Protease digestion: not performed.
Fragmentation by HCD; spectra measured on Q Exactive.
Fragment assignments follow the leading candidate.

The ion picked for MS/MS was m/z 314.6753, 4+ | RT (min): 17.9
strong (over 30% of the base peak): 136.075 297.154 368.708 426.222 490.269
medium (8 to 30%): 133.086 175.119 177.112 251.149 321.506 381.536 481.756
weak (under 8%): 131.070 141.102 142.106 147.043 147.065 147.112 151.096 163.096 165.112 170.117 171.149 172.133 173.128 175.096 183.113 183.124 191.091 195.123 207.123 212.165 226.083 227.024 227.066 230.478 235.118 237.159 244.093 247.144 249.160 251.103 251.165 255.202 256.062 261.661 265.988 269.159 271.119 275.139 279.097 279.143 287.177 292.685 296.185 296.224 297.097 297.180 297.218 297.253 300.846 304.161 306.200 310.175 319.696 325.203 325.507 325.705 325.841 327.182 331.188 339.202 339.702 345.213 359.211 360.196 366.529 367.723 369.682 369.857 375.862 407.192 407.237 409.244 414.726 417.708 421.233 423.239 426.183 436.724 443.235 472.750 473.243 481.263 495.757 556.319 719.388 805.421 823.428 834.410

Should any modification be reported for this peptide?
No reportable modification.

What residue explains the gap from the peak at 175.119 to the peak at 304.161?
The step is 129.042; glutamate (E) has residue mass 129.043 and matches it.

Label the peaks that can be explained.
immonium Y 136.075 | y1 175.119 | a2 249.160 | internal DY-CO 251.103 | internal DY 279.097 | y4++ 287.177 | y2 304.161 | parent-H2O++++ 310.175 | y7+++ 327.182 | y5-NH3++ 360.196 | y5++ 368.708 | y8+++ 381.536 | internal YKD 407.192 | y6-NH3++ 417.708 | y6++ 426.222 | y3-NH3 443.235 | y7-H2O++ 481.263 | y7-NH3++ 481.756 | y7++ 490.269 | y4-NH3 556.319 | y5-NH3 719.388 | y6-NH3 834.410

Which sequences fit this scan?
1) IYKDYIRER: 0.99

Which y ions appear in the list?
y1, y2, y4, y5, y6, y7 and y8.

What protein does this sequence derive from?
Bone morphogenetic protein 7 (BMP7, P18075), residues 176 to 184.